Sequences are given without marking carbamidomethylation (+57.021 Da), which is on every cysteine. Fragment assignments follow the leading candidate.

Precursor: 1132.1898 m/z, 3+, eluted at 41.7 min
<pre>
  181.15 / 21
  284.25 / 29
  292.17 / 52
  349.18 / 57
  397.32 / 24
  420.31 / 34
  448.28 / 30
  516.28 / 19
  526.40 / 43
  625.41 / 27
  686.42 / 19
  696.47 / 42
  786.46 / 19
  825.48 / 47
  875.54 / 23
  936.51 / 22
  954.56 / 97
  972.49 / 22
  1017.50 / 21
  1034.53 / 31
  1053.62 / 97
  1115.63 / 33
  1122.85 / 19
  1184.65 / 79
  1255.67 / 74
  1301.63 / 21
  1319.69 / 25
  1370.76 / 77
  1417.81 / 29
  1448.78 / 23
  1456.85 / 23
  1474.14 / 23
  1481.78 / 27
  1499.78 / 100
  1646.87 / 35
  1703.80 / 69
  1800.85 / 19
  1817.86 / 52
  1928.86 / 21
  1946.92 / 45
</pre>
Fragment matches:
- 284.25: y2
- 292.17: b2
- 349.18: b3
- 397.32: y3
- 420.31: a4
- 448.28: b4
- 526.40: y4
- 625.41: y5
- 696.47: y6
- 786.46: b8-18
- 825.48: y7
- 936.51: y8-18
- 954.56: y8
- 1017.50: b10-17
- 1034.53: b10
- 1053.62: y9
- 1115.63: b11-18
- 1122.85: y19-18^2+
- 1184.65: y10
- 1255.67: y11
- 1301.63: b12-18
- 1319.69: b12
- 1370.76: y12
- 1417.81: y25^2+
- 1448.78: b13
- 1474.14: y26^2+
- 1481.78: y13-18
- 1499.78: y13
- 1646.87: y14
- 1703.80: y15
- 1800.85: y16-17
- 1817.86: y16
- 1928.86: y17-18
- 1946.92: y17
Proposed peptide: YQGVLGSVDDVWEENGFEDAMVEEAVELHK (0.99)
Formula: C149H220N36O53S | Intensity explained: 92% | Bond coverage: 22 of 29 | Residues whose order the peaks leave open: Y1-Q2, G6-D10, V11-W12, H29-K30

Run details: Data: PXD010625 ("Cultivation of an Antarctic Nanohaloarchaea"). The sample: run type: fraction series; organism: Candidatus Nanohaloarchaeum antarcticus with Halorubrum lacusprofundi (enrichment co-culture); material: cells (whole cell protein extract); extract: SDS-PAGE gel slice, in-gel trypsin digest; fraction: gel slice below 52 kDa. The enzyme used for digestion was trypsin. These spectra were measured on Orbitrap Fusion Lumos. Low-resolution MS/MS; allow 0.5 m/z on fragment masses.